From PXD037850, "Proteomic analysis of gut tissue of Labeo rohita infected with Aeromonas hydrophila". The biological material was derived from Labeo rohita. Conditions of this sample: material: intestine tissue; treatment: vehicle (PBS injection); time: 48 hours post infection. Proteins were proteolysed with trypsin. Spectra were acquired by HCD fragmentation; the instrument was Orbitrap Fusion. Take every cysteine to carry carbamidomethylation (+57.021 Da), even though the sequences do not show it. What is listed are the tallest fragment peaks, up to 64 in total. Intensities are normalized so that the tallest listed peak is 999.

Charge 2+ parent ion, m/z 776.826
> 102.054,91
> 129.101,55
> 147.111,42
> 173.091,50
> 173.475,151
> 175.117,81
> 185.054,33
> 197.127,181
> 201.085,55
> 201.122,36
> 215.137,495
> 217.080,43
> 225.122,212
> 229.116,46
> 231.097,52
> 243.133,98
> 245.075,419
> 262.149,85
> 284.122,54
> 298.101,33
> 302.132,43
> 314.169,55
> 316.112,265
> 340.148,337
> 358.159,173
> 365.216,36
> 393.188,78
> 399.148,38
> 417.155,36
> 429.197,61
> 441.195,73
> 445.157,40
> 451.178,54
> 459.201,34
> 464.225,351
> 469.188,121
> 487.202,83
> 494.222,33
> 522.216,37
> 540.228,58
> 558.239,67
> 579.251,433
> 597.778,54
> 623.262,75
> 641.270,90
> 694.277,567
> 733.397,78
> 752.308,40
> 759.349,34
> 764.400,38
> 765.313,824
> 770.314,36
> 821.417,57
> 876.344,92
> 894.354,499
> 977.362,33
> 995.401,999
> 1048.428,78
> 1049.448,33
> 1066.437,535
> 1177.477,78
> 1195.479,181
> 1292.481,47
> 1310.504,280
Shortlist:
1. ELDEATEAN(+0.98)DAMSR, probability 99%
Modified residues: deamidation on N9 | Monoisotopic mass: 1551.6359 Da | Matched intensity: 86% | Protein: Myosin-11-like isoform X1 (ROHU_015601, A0A498NNZ3) | Position in protein: 1747-1760 | Organism: Labeo rohita
Fragment annotation: 102.054 a1+; 173.091 int(AT); 175.117 y1+; 201.085 int(EA); 201.122 int(LD-CO); 215.137 a2+; 217.080 int(DE-CO); 225.122 b2-H2O+; 229.116 int(LD); 231.097 int(TE); 243.133 b2+; 245.075 int(DE); 262.149 y2+; 284.122 int(EAT-H2O); 298.101 int(DEA-H2O); 302.132 int(EAT); 316.112 int(DEA); 340.148 b3-H2O+; 358.159 b3+; 393.188 y3+; 417.155 int(DEAT); 429.197 int(LDEA); 459.201 a4+; 464.225 y4+; 469.188 b4-H2O+; 487.202 b4+; 540.228 b5-H2O+; 558.239 b5+; 579.251 y5+; 641.270 b6-H2O+; 694.277 y6+; 765.313 y7+; 770.314 b7-H2O+; 876.344 y8-H2O+; 894.354 y8+; 995.401 y9+; 1048.428 y10-H2O+; 1066.437 y10+; 1177.477 y11-H2O+; 1195.479 y11+; 1310.504 y12+